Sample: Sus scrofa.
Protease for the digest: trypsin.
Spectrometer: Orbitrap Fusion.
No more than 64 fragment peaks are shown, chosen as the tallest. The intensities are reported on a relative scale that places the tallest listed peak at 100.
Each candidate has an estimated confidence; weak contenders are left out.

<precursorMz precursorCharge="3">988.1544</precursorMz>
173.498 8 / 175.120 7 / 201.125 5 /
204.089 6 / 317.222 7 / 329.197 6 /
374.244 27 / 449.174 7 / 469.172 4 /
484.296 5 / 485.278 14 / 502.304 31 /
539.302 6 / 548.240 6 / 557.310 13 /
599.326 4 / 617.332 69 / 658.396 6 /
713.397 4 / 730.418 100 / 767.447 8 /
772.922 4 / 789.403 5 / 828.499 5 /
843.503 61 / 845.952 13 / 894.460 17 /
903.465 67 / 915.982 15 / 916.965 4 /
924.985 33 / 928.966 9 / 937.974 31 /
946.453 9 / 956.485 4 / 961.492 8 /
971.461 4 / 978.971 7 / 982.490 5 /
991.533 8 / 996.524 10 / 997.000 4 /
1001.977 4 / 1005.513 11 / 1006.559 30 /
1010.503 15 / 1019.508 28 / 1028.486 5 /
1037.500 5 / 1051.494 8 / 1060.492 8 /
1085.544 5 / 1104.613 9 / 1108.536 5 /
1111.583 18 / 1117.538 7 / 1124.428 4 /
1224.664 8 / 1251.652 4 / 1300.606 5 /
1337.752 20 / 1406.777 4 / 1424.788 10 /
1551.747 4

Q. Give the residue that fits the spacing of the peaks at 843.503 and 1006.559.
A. The observed gap, 163.056, agrees with the residue mass of tyrosine (Y), 163.063.

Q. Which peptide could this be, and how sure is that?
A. EVATRPLTQDLLSHEDC[Trioxidation]YILDQGGLK
Posterior probability: 90%

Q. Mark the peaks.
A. 201.125 is a(2), 317.222 is y(3), 329.197 is internal ATR, 374.244 is y(4), 469.172 is internal SHED, 485.278 is y(5)-NH3, 502.304 is y(5), 539.302 is b(5)-H2O, 557.310 is b(5), 599.326 is y(6)-H2O, 617.332 is y(6), 713.397 is y(7)-NH3, 730.418 is y(7), 767.447 is b(7), 772.922 is b(14)-NH3^2, 843.503 is y(8), 845.952 is b(15)^2, 894.460 is b(16)-H2O^2, 903.465 is b(16)^2, 978.971 is b(17)^2, 982.490 is p-NH3^3, 1006.559 is y(9), 1051.494 is b(18)-H2O^2, 1060.492 is b(18)^2, 1111.583 is b(10), 1224.664 is b(11), 1337.752 is b(12), 1406.777 is b(13)-H2O, 1424.788 is b(13)

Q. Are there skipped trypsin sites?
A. Zero.

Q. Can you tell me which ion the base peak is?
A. For m/z 730.418, the assignment is y(7): the last 7 residues (LDQGGLK), charge 1+.

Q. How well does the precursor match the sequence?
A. +0.8 ppm, based on a calculated m/z of 988.1536.